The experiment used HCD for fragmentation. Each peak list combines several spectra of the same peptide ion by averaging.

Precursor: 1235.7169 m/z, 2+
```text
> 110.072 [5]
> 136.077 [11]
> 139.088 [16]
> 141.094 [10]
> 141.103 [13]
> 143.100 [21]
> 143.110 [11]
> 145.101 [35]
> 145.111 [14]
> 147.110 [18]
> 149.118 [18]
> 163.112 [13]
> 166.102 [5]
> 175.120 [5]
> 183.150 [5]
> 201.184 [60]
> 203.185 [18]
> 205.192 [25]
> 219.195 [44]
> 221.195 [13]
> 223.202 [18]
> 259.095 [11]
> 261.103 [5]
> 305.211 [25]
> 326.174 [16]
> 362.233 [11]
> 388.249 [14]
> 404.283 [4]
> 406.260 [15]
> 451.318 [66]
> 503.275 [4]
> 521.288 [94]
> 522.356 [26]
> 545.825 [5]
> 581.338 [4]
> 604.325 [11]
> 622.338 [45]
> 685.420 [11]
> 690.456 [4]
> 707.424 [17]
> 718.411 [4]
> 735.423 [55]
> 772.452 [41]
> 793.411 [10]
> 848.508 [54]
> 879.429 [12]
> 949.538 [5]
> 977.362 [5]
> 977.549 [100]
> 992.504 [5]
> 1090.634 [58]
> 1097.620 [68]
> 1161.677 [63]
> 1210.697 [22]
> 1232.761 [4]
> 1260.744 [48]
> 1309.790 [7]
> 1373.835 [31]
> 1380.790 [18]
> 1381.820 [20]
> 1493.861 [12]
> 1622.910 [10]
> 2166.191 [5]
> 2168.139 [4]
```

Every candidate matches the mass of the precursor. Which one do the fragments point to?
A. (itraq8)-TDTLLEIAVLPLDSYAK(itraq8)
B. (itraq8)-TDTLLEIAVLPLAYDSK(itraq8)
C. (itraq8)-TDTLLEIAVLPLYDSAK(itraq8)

The answer is A. Per candidate, the matched b and y ions number 20 for A, 17 for B and 18 for C.

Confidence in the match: 99%
Peak assignments: 977.549 b6 | 521.288 b2 | 1097.620 y7 | 451.318 y1 | 1161.677 b8 | 1090.634 b7 | 735.423 b4 | 848.508 b5 | 1260.744 b9 | 622.338 b3 | 772.452 y4 | 1373.835 b10 | 522.356 y2 | 305.211 whole tag | 1210.697 y8 | 1380.790 y10 | 707.424 a4 | 326.174 internal PLD | 406.260 b1 | 1493.861 y11 | 136.077 Y immonium | 604.325 b3-H2O | 685.420 y3 | 1622.910 y12 | 1309.790 y9 | 503.275 b2-H2O